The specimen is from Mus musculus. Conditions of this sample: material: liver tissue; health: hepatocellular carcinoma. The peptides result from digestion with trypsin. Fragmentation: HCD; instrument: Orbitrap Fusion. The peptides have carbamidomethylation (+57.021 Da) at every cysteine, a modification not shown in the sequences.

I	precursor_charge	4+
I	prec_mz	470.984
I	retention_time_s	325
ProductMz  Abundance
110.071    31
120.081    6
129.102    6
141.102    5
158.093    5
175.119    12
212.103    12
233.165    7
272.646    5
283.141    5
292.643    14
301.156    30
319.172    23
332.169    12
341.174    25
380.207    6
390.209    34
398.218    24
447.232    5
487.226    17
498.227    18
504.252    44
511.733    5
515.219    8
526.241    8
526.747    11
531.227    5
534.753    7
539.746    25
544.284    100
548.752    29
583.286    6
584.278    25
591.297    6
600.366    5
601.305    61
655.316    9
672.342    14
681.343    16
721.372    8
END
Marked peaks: [(175.119, "y1 +R"), (319.172, "y3 +GS"), (390.209, "y4 +A"), (504.252, "y5 +N"), (601.305, "y6 +P"), (301.156, "y6++"), (672.342, "y7 +A"), (721.372, "b5"), (498.227, "b7++ +CN"), (548.752, "b8++ +T"), (158.093, "y1-NH3"), (487.226, "y5-NH3"), (584.278, "y6-NH3"), (292.643, "y6-NH3++"), (655.316, "y7-NH3"), (539.746, "b8-H2O++"), (212.103, "PN internal"), (283.141, "APN internal"), (110.071, "immonium H")]
First choice: K[GG]NNIHCNTIAPNAGSR
Posterior probability: 0.99
Backbone bonds with an ion: 9 of 15 | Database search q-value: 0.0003 | Protein match: Peroxisomal multifunctional enzyme type 2 (Hsd17b4, P51660) | Location: 184-199 | Species: Mus musculus | Neutral mass: 1879.907 Da | Residues the ladder does not order: K1-H5, C6-N7, G14-S15